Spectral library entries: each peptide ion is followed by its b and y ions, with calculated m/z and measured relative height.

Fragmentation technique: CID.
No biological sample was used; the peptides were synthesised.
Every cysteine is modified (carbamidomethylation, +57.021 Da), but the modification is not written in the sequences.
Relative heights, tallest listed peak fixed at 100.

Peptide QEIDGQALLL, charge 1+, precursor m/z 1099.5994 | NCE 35
371.193 ... 3% (b3)
486.219 ... 3% (b4)
543.241 ... 4% (b5)
557.366 ... 1% (y5)
614.387 ... 6% (y6)
671.299 ... 7% (b6)
729.414 ... 3% (y7)
742.337 ... 16% (b7)
842.498 ... 4% (y8)
855.421 ... 54% (b8)
968.505 ... 100% (b9)

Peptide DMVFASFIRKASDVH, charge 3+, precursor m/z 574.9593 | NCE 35
247.075 ... 16% (b2)
255.145 ... 13% (y2)
346.143 ... 9% (b3)
406.722 ... 1% (y7^2)
457.204 ... 2% (y4)
463.264 ... 1% (y8^2)
493.212 ... 23% (b4)
528.241 ... 3% (y5)
534.271 ... 1% (b9^2)
536.799 ... 8% (y9^2)
564.249 ... 6% (b5)
580.315 ... 3% (y10^2)
615.833 ... 34% (y11^2)
633.837 ... 2% (b11^2)
651.281 ... 1% (b6)
656.336 ... 2% (y6)
677.353 ... 7% (b12^2)
689.367 ... 71% (y12^2)
734.866 ... 66% (b13^2)
738.902 ... 100% (y13^2)
784.401 ... 5% (b14^2)

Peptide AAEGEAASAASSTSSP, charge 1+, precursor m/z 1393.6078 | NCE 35
600.262 ... 3% (b7)
636.284 ... 8% (y7)
687.294 ... 16% (b8)
707.321 ... 2% (y8)
758.332 ... 8% (b9)
794.353 ... 21% (y9)
829.369 ... 33% (b10)
865.390 ... 8% (y10)
916.401 ... 29% (b11)
1003.433 ... 32% (b12)
1104.480 ... 41% (b13)
1122.491 ... 6% (y13)
1191.512 ... 30% (b14)
1251.534 ... 6% (y14)
1278.544 ... 100% (b15)
1322.571 ... 5% (y15)

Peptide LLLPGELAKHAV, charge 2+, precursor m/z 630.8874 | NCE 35
227.175 ... 16% (b2)
326.182 ... 22% (y3)
340.259 ... 6% (b3)
412.735 ... 3% (y8^2)
454.277 ... 5% (y4)
461.261 ... 48% (y9^2)
468.300 ... 4% (b9^2)
494.334 ... 3% (b5)
517.803 ... 62% (y10^2)
525.314 ... 4% (y5)
536.829 ... 7% (b10^2)
572.348 ... 43% (b11^2)
574.345 ... 100% (y11^2)
623.376 ... 2% (b6)
638.398 ... 3% (y6)
736.460 ... 2% (b7)
767.441 ... 1% (y7)
807.497 ... 2% (b8)
824.462 ... 4% (y8)
921.515 ... 62% (y9)
1034.599 ... 5% (y10)

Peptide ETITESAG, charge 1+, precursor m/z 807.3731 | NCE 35
231.098 ... 2% (b2)
344.182 ... 2% (b3)
363.151 ... 4% (y4)
445.229 ... 8% (b4)
464.199 ... 20% (y5)
574.272 ... 27% (b5)
577.283 ... 8% (y6)
661.304 ... 35% (b6)
678.330 ... 29% (y7)
732.341 ... 100% (b7)